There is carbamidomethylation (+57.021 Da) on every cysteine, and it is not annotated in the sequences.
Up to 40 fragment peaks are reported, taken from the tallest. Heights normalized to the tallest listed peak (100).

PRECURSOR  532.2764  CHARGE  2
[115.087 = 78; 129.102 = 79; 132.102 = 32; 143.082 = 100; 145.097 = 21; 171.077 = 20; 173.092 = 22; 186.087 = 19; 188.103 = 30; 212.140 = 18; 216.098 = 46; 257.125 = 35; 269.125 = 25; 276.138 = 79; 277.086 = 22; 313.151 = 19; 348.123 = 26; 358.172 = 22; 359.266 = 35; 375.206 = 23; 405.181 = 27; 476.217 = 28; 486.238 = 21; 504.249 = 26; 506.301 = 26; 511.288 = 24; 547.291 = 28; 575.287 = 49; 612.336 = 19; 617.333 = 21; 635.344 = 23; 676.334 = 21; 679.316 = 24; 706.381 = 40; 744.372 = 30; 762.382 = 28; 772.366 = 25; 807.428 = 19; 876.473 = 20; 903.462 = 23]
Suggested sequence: AANTAEM(ox)KVL 99%
Modified residues: oxidation on M7; Formula: C44H78N12O16S; Monoisotopic mass: 1062.5379 Da; Precursor error: +0.3 ppm; Intensity explained: 46%; Cleavages seen: 7 of 9; Source protein: Probable methylcrotonoyl-CoA carboxylase beta chain, mitochondrial (mccc-2, P34385); Species: Caenorhabditis elegans; Observed mass: 1062.538 Da; Stretches of unproven order: K8-V9
Fragment assignments:
143.082  b2
115.087  a2
706.381  y6
359.266  y3
257.125  b3
132.102  y1
476.217  int. AEM(ox)K
405.181  int. EM(ox)K
504.249  int. EM(ox)KV
506.301  y4
348.123  int. AEM(ox)
375.206  int. M(ox)KV
635.344  y5
903.462  y8-H2O
358.172  b4
617.333  y5-H2O
807.428  y7

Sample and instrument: This one is from Caenorhabditis elegans. Sample details: strain: syp-4::ha(ie29); gfp::cosa-1(meIs8); genotype: HA-tagged SYP-4, GFP-tagged COSA-1; material: meiotic nuclei from germline; time: young adult (48 hours after L1); medium: peptone-enriched nematode growth medium with E. coli OP50; treatment: bait: anti-HA antibody (SYP-4::HA); extract: anti-HA immunoprecipitation, in-gel digestion. The proteins were cleaved with chymotrypsin.